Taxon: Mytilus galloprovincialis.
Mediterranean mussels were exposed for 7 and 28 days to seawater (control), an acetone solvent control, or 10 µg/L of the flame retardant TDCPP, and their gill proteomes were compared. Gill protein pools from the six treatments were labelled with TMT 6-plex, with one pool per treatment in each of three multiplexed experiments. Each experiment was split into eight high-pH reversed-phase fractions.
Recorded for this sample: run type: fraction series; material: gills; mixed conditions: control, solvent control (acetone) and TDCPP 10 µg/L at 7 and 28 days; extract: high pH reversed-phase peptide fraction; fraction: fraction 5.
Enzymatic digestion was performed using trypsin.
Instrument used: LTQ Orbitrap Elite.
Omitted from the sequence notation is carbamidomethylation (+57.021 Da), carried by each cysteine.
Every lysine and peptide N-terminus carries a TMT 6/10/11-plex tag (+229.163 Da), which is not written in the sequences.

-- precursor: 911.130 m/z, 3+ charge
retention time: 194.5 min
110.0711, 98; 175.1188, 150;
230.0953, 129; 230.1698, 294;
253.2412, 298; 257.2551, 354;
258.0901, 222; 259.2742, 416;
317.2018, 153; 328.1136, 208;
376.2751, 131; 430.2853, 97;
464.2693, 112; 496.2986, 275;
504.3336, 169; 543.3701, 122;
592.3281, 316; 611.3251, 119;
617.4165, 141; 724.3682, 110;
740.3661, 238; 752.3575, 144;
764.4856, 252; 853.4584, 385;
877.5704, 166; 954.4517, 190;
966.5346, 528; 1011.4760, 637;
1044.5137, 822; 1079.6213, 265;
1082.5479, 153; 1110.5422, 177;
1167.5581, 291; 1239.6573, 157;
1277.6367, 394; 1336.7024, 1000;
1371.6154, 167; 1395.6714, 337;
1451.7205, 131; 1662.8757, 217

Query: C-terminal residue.
Residue: arginine (R).

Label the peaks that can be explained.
{"175.1188": "y1 +R", "496.2986": "y4 +AIH", "611.3251": "y5 +D", "740.3661": "y6 +E", "853.4584": "y7 +L", "966.5346": "y8 +L", "1079.6213": "y9 +I", "1239.6573": "y10 +C", "1336.7024": "y11 +P", "1451.7205": "y12 +D", "317.2018": "b1 +S", "464.2693": "b2 +F", "592.3281": "b3 +Q", "752.3575": "b4 +C", "954.4517": "b6 +TT", "1011.4760": "b7 +G", "1110.5422": "b8 +V", "1167.5581": "b9 +G", "1395.6714": "b11 +LD", "724.3682": "a4", "1082.5479": "a8", "230.0953": "int(PC-CO)", "258.0901": "int(PC)", "110.0711": "immonium H", "230.1698": "intact tag"}

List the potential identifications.
SFQCTTGVGLDPCILLEDAIHR [confident, 99%]

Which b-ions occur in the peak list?
b1, b2, b3, b4, b6, b7, b8, b9 and b11.

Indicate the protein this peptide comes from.
Phosphotransferase (MGAL_10B045556, A0A8B6HFQ5), residues 173 to 194.